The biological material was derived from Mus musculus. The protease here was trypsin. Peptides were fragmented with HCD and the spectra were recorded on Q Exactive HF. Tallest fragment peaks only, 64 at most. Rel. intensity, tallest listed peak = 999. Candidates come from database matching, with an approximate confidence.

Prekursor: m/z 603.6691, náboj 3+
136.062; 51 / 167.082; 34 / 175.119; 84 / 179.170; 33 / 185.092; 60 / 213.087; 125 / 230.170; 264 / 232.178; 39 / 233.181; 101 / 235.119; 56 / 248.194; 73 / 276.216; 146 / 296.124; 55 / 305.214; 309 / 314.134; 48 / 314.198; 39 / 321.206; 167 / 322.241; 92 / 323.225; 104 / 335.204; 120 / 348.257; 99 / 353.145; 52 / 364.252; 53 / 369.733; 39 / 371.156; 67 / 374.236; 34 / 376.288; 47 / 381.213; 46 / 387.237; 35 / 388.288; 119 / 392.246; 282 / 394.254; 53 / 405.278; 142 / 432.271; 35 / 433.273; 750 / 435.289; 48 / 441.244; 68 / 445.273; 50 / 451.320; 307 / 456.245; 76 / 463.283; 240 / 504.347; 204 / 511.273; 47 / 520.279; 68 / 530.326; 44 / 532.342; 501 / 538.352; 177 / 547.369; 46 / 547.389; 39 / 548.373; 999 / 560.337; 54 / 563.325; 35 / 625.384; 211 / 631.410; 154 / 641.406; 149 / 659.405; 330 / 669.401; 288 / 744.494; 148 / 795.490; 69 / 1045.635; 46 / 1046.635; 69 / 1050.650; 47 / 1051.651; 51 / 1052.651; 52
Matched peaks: 296.12 [internal PDT-H2O] | 305.21 [cleaved tag] | 314.13 [internal PDT] | 371.16 [internal PDTG] | 405.28 [a1] | 433.27 [b1] | 451.32 [y1] | 538.35 [y2] | 625.38 [y3] | 795.49 [y5]
Hits:
1) (tmtpro)-QMHPDTGISSK(tmtpro) | near certain
Monoisotopic mass: 1807.9748 Da
Explained intensity: 25%
Measured neutral mass: 1807.985 Da